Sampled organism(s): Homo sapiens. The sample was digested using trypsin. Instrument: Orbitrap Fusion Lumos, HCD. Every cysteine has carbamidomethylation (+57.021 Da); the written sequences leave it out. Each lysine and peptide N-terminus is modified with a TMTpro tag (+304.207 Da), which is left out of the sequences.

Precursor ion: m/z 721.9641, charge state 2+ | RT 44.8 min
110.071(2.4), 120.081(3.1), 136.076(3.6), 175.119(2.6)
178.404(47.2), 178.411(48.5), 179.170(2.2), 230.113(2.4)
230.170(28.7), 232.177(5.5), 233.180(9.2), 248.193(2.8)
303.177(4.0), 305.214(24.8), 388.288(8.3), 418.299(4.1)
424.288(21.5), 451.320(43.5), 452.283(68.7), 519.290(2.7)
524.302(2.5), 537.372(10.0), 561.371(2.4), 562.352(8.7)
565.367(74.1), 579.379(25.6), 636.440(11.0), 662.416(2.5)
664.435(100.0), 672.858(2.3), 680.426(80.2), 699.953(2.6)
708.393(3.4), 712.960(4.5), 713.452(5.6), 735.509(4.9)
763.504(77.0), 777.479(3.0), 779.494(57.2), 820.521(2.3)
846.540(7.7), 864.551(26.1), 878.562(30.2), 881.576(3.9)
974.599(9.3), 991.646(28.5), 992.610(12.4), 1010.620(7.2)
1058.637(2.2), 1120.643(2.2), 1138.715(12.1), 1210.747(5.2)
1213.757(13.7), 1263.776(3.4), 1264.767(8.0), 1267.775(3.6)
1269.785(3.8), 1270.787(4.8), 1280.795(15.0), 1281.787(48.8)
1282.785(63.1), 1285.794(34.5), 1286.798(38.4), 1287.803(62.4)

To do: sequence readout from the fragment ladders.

Precursor (2+) at m/z 721.9641: neutral mass 1441.914 Da.

y ions read from the C-terminal end; the starting point is water plus a proton (19.018):
y1 451.320: +432.302 = K(+304.21)
y2 579.379: +128.059 = Q
y3 680.426: +101.047 = T
y4 779.494: +99.068 = V
y5 878.562: +99.068 = V
y6 991.646: +113.084 = L/I
Subtract the last y ion from the whole peptide (MH+): 451.27 = F with the terminal +304.21

Reading the b ions from the N-terminus, with a proton (1.007) as the start:
b1 452.283: +451.276 = F with the terminal +304.21
b2 565.367: +113.084 = L/I
b3 664.435: +99.068 = V
b4 763.504: +99.069 = V
b5 864.551: +101.047 = T
b6 992.610: +128.059 = Q
The whole peptide (MH+ - H2O) lies 432.30 above the last b ion, matching K(+304.21)

The spectrum matches FLVVTQK, whose calculated mass is 1441.915 Da. Caveat: nothing in these steps tells L from I.

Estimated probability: 99%
What each peak is: 664.435 is b3, 680.426 is y3, 763.504 is b4, 565.367 is b2, 452.283 is b1, 779.494 is y4, 451.320 is y1, 878.562 is y5, 991.646 is y6, 864.551 is b5, 579.379 is y2, 305.214 is whole tag, 424.288 is a1, 992.610 is b6, 636.440 is a3, 537.372 is a2, 974.599 is b6-H2O, 562.352 is y2-NH3, 846.540 is b5-H2O, 713.452 is p-NH3 2+, 735.509 is a4, 712.960 is p-H2O 2+, 120.081 is Imm-F, 662.416 is y3-H2O, 561.371 is y2-H2O, 230.113 is int TQ